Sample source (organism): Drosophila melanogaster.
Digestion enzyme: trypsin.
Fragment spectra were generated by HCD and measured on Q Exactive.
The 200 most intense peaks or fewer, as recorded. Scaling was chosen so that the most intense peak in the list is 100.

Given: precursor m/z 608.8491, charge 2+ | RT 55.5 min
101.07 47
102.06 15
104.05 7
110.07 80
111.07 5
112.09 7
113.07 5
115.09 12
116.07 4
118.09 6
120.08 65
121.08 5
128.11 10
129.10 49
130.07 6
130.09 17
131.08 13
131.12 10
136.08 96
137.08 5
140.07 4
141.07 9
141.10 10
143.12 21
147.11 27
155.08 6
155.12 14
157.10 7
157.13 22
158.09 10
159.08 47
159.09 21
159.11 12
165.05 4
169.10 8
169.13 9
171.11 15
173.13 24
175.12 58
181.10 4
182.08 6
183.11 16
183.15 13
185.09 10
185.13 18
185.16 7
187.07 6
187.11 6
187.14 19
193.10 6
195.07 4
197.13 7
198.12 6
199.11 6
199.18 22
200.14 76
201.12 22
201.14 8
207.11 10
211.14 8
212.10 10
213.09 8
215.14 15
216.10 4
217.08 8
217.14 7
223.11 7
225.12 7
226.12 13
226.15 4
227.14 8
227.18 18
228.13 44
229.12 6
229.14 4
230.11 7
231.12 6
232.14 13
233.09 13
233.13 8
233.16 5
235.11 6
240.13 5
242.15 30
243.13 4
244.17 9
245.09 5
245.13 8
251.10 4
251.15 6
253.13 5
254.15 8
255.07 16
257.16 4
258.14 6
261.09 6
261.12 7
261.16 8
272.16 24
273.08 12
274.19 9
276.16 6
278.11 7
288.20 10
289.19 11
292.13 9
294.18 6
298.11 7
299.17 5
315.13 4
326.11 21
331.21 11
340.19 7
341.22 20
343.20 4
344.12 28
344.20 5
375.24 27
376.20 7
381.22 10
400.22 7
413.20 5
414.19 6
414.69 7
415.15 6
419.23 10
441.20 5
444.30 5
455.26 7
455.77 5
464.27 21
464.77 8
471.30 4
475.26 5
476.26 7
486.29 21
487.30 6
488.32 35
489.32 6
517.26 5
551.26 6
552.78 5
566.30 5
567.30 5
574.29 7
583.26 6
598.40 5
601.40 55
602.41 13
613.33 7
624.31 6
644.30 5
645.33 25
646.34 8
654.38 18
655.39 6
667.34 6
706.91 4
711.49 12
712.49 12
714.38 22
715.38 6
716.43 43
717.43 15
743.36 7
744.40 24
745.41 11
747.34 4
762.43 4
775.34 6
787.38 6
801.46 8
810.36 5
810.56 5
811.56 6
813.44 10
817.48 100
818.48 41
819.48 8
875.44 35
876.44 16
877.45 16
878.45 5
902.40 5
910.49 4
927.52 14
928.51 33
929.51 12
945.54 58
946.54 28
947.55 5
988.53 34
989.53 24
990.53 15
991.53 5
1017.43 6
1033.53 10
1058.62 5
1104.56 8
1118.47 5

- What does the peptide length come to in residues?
  Peptide length = 11 residues.

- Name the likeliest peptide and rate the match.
  TGLQTDILTVR
Match probability: 99%
Close rivals: -

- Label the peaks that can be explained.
  175.12 (y1 +R), 274.19 (y2 +V), 375.24 (y3 +T), 488.32 (y4 +L), 601.40 (y5 +I), 716.43 (y6 +D), 817.48 (y7 +T), 945.54 (y8 +Q), 1058.62 (y9 +L), 159.08 (b2 +TG), 272.16 (b3 +L), 400.22 (b4 +Q), 158.09 (y1-NH3), 257.16 (y2-NH3), 471.30 (y4-NH3), 927.52 (y8-H2O), 928.51 (y8-NH3), 464.27 (y8-H2O 2+), 141.07 (b2-H2O), 254.15 (b3-H2O), 131.08 (a2), 244.17 (a3), 299.17 (internal-GLQ), 343.20 (internal-LQT), 101.07 (Imm-Q), 112.09 (Imm-R-NH3), 464.77 (y8-H2O 2+ 13C), 489.32 (y4 13C), 602.41 (y5 13C), 717.43 (y6 13C), 818.48 (y7 13C), 819.48 (y7 13C2), 929.51 (y8-NH3 13C), 946.54 (y8 13C), 947.55 (y8 13C2)

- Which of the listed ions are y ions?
  y1, y2, y3, y4, y5, y6, y7, y8 and y9.

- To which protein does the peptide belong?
  Proteasome subunit beta type-3 (Prosbeta3, Q9XYN7), residues 54 to 64.

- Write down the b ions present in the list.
  b2, b3 and b4.